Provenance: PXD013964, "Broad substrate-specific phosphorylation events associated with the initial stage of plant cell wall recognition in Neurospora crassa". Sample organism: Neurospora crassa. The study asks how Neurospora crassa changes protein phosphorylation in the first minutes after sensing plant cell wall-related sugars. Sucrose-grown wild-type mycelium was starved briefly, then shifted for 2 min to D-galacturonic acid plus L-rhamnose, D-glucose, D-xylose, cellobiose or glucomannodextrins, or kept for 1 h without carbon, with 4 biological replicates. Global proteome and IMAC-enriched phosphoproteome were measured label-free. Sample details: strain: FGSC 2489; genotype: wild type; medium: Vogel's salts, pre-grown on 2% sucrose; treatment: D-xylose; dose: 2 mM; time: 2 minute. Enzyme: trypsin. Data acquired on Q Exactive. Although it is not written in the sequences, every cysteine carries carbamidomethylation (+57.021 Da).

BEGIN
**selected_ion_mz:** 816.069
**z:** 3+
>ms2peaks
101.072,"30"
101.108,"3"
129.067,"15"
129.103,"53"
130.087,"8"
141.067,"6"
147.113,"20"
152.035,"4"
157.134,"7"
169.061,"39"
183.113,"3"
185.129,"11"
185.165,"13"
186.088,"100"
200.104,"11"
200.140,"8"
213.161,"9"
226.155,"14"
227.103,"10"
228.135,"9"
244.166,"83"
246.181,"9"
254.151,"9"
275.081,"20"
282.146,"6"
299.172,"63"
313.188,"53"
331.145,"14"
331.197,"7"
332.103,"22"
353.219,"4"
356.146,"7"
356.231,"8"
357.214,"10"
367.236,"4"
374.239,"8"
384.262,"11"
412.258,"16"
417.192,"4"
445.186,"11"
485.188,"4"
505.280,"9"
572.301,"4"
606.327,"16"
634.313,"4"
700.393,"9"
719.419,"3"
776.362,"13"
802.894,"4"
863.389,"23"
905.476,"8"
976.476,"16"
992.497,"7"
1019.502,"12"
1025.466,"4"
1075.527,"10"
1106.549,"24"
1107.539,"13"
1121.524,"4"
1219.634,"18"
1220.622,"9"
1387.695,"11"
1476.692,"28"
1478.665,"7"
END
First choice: GQLVNCGLKPEEESGELTMQVK
ID confidence: confident, 99%
Monoisotopic mass: 2445.1880 Da
Source protein: Branched-chain-amino-acid aminotransferase (ilv-6, Q7S699)
Position in protein: 364-385
Taxon: Neurospora crassa
Order taken from the database: G1-Q2, V4-L8, P10-E13, G15-E16
Fragment assignments: 147.113 = y1, 246.181 = y2, 374.239 = y3, 505.280 = y4, 606.327 = y5, 719.419 = y6, 905.476 = y8, 992.497 = y9, 1476.692 = y13, 802.894 = y14^2+, 186.088 = b2, 299.172 = b3, 129.103 = y1-18, 130.087 = y1-17, 356.231 = y3-18, 357.214 = y3-17, 169.061 = b2-17, 282.146 = b3-17, 331.145 = internal-CGL, 332.103 = internal-NCG, 356.146 = internal-PEE, 445.186 = internal-NCGL, 485.188 = internal-PEEE, 101.072 = Q immonium, 101.108 = K immonium